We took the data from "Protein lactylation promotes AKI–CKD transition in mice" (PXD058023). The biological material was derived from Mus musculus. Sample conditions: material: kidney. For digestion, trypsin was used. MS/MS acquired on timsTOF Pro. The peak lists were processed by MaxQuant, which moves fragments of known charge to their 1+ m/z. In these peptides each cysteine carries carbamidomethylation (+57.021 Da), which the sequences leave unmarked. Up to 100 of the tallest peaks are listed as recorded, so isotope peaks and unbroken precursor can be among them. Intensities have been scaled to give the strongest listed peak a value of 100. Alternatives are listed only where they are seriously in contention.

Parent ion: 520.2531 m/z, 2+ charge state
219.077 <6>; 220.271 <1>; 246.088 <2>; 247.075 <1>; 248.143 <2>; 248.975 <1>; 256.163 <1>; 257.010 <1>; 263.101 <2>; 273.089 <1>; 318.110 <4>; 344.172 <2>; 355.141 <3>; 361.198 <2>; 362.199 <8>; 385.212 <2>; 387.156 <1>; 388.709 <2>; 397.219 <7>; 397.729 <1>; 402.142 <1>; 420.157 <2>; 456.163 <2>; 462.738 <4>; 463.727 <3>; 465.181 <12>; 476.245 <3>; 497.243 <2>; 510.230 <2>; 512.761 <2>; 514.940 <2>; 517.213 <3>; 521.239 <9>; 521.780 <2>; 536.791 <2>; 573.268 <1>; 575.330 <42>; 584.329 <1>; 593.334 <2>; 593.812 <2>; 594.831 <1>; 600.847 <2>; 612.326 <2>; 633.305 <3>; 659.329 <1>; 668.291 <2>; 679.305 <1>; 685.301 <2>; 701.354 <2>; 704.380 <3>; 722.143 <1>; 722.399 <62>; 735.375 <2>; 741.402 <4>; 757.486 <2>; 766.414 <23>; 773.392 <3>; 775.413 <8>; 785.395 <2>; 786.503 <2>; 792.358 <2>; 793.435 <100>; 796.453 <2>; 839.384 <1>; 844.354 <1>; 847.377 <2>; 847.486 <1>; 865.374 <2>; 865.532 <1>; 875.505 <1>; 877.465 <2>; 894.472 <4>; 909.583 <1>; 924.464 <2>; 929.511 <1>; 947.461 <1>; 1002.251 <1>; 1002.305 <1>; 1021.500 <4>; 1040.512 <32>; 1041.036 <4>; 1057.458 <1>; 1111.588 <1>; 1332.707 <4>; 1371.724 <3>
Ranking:
#1 DMM(ox)K(hib)RTR - 0.35
Observed mass: 1038.492 Da
Labelled peaks:
793.435: y5
397.219: y5^2+
924.464: y6
462.738: y6^2+
247.075: b2
865.374: b6
775.413: y5-H2O
388.709: y5-NH3^2+
847.377: b6-H2O
219.077: a2